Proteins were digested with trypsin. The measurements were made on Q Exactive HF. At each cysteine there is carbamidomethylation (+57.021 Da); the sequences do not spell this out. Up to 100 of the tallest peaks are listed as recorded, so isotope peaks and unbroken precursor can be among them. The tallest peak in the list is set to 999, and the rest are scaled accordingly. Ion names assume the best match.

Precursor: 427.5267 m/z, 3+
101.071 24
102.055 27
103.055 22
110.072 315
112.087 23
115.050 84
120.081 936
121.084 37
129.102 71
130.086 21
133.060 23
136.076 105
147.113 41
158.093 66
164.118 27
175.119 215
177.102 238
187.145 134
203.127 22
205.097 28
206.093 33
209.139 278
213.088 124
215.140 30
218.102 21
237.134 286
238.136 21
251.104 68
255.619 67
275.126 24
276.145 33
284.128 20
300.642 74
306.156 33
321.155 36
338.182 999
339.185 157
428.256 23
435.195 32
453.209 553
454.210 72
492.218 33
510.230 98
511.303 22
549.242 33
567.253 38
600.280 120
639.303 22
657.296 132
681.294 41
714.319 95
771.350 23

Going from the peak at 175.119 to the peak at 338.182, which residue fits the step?
Between the peaks lies a gap of 163.063, matching tyrosine (Y), for which the residue mass is 163.063.

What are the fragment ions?
175.12: y1 +R | 338.18: y2 +Y | 600.28: y4 +FD | 300.64: y4(2+) | 657.30: y5 +G | 714.32: y6 +G | 237.13: b2 +HV | 453.21: b4 +SE | 510.23: b5 +G | 255.62: b5(2+) | 567.25: b6 +G | 284.13: b6(2+) | 681.29: b8 +GG | 158.09: y1-17 | 321.16: y2-17 | 306.16: b3-18 | 435.20: b4-18 | 218.10: b4-18(2+) | 492.22: b5-18 | 549.24: b6-18 | 275.13: b6-18(2+) | 209.14: a2 | 115.05: int GG | 177.10: int GF-28 | 205.10: int GF | 102.06: imm E | 110.07: imm H | 112.09: imm R-17 | 120.08: imm F | 136.08: imm Y | 121.08: imm F+i | 238.14: b2+i | 339.19: y2+i | 454.21: b4+i

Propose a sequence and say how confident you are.
HVSEGGGGFDYR
Estimated probability: 0.99
Next best: nothing close

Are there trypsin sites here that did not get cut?
Zero missed sites.

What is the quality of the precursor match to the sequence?
The m/z calculates to 427.5267, so the error is +0.1 ppm.